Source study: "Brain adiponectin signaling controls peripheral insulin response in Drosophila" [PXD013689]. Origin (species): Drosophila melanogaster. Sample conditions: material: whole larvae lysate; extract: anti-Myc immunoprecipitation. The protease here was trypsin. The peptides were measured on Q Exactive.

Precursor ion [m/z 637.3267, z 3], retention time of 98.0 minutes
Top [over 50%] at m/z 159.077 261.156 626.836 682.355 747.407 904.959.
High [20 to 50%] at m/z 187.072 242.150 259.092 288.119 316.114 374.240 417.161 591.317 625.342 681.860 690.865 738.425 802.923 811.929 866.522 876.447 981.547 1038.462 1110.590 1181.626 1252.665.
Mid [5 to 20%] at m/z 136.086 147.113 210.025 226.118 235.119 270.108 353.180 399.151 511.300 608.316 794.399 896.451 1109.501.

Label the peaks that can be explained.
| m/z | ion |
|---|---|
| 147.113 | y_1+ |
| 159.077 | b_2+ |
| 187.072 | internal GE |
| 242.150 | internal LQ |
| 259.092 | internal EE |
| 261.156 | y_2+ |
| 270.108 | b_3-H2O+ |
| 288.119 | b_3+ |
| 316.114 | internal GEE |
| 374.240 | y_3+ |
| 399.151 | b_4-H2O+ |
| 417.161 | b_4+ |
| 511.300 | y_4+ |
| 591.317 | y_10++ |
| 608.316 | y_5-NH3+ |
| 625.342 | y_5+ |
| 626.836 | y_11++ |
| 681.860 | y_12-H2O++ |
| 682.355 | y_12-NH3++ |
| 690.865 | y_12++ |
| 738.425 | y_6+ |
| 747.407 | y_13++ |
| 802.923 | y_14-H2O++ |
| 811.929 | y_14++ |
| 866.522 | y_7+ |
| 876.447 | y_15++ |
| 896.451 | y_16-NH3++ |
| 904.959 | y_16++ |
| 981.547 | y_8+ |
| 1110.590 | y_9+ |
| 1181.626 | y_10+ |
| 1252.665 | y_11+ |

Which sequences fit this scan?
TGEELQAAEDKINHLNK (very strong)

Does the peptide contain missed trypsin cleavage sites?
missed=1; after K11.